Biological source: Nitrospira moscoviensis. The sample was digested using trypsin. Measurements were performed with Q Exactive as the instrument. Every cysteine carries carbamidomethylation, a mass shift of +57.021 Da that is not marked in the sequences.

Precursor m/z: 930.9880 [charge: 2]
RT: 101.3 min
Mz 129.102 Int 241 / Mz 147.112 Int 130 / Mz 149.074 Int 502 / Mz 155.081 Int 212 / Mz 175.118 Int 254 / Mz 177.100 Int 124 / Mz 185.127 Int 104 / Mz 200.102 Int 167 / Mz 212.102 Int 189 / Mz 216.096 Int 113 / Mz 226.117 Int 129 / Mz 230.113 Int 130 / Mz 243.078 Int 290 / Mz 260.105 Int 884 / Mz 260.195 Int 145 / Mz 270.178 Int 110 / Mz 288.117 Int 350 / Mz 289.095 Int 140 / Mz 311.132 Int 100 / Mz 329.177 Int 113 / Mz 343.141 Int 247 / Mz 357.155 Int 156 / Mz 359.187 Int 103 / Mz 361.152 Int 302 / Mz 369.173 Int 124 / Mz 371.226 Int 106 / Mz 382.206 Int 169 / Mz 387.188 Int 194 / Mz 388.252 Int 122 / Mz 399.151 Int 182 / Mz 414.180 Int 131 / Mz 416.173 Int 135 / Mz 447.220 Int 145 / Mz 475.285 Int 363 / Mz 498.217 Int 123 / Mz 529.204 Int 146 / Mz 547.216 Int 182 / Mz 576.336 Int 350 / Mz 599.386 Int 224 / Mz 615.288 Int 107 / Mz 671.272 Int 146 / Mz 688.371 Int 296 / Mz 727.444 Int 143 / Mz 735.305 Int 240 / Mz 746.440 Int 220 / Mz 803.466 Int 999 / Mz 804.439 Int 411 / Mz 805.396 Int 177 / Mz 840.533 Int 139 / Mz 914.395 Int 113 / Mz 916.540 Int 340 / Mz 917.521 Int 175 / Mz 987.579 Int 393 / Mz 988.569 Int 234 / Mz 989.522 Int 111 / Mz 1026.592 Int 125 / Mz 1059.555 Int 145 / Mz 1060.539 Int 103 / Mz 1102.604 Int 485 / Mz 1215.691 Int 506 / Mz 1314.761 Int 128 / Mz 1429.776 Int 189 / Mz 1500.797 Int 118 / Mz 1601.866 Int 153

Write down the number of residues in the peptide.
The peptide has 18 residues.

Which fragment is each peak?
147.112: y1 +K, 260.195: y2 +L, 388.252: y3 +Q, 475.285: y4 +S, 576.336: y5 +T, 746.440: y7 +GL, 803.466: y8 +G, 916.540: y9 +I, 987.579: y10 +A, 1102.604: y11 +D, 1215.691: y12 +L, 1314.761: y13 +V, 1429.776: y14 +D, 1601.866: y16 +TA, 260.105: b2 +MQ, 361.152: b3 +T, 547.216: b5 +AD, 129.102: y1-H2O, 371.226: y3-NH3, 243.078: b2-NH3, 343.141: b3-H2O, 414.180: b4-H2O, 529.204: b5-H2O, 185.127: internal AI, 212.102: internal QT-H2O, 216.096: internal SQ, 230.113: internal QT, 288.117: internal TAD, 387.188: internal TADV, 416.173: internal QTAD

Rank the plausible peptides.
MQTADVLDAIGGLTSQLK - 99%

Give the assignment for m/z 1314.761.
That peak, m/z 1314.761, is y13: the last 13 residues (VLDAIGGLTSQLK), charge 1+.

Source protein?
Uncharacterized protein (NITMOv2_0303, A0A0K2G6Z0), residues 1 to 18.

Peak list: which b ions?
b2, b3 and b5.

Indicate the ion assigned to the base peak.
For m/z 803.466, the assignment is y8: the last 8 residues (GGLTSQLK), charge 1+.